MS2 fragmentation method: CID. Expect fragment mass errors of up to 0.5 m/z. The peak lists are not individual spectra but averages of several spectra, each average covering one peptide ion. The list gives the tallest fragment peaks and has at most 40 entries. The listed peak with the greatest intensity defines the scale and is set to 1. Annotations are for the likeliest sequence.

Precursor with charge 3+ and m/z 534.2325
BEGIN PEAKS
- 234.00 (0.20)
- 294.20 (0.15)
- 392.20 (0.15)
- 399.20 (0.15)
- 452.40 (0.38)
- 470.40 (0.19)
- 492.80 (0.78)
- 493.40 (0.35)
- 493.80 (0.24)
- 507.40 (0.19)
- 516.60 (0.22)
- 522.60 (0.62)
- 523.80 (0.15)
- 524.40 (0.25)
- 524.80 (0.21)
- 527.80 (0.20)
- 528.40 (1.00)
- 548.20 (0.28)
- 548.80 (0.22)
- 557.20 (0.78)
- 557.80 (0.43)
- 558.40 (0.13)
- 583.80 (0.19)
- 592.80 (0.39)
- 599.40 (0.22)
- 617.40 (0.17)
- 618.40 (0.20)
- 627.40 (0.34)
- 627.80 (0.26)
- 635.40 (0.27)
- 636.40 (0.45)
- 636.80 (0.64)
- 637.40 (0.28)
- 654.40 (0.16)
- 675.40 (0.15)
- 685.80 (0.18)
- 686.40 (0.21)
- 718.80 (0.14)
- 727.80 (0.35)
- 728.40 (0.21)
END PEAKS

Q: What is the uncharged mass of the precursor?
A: Result 1599.676 Da; calc: (m/z − 1.00728) × 3.

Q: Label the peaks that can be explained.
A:
234.00,y2 +SK
507.40,y4 +C(+57.02)L
654.40,y5 +M(+15.99)
492.80,y8++ +SDQ
557.20,y9++ +E
592.80,y10++ +A
636.40,y11++ +S
685.80,y12++ +V
617.40,b6
727.80,b13++
399.20,b4-H2O
675.40,b12-H2O++
548.20,b10++ or y9-H2O++
528.40,p-H2O+++

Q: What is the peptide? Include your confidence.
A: {"ETVSAESDQM(+15.99)C(+57.02)LSK": "99%"}

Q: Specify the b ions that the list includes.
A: b6 and b13.